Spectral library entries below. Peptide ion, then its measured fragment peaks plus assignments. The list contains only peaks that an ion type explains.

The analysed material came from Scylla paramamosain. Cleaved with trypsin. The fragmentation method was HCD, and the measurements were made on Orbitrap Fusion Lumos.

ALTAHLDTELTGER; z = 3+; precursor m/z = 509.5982
462.230 [100] y4+,
157.133 [85] a2+,
920.431 [66] y8+,
1033.515 [62] y9+,
110.071 [61] Imm-H,
575.315 [56] y5+,
361.183 [47] y3+,
175.119 [46] y1+,
310.151 [43] int(TAH),
805.406 [43] y7+,
187.144 [31] int(LT-CO),
251.150 [21] int(HL),
585.791 [21] y10++,
185.128 [20] b2+,
223.155 [19] int(HL-CO),
215.139 [18] int(LT),
704.356 [17] y6+,
494.271 [16] b5+,
722.383 [16] b7+,
902.421 [16] y8-H2O+,
209.103 [15] int(AH),
952.473 [14] b9+,
466.277 [14] a5+,
607.355 [12] b6+,
1015.505 [12] y9-H2O+,
366.177 [11] int(HLD),
445.204 [11] y4-NH3+,
102.055 [11] Imm-E,
344.156 [11] y3-NH3+,
934.461 [10] b9-H2O+,
423.235 [10] int(LTAH)
Posterior probability: 99%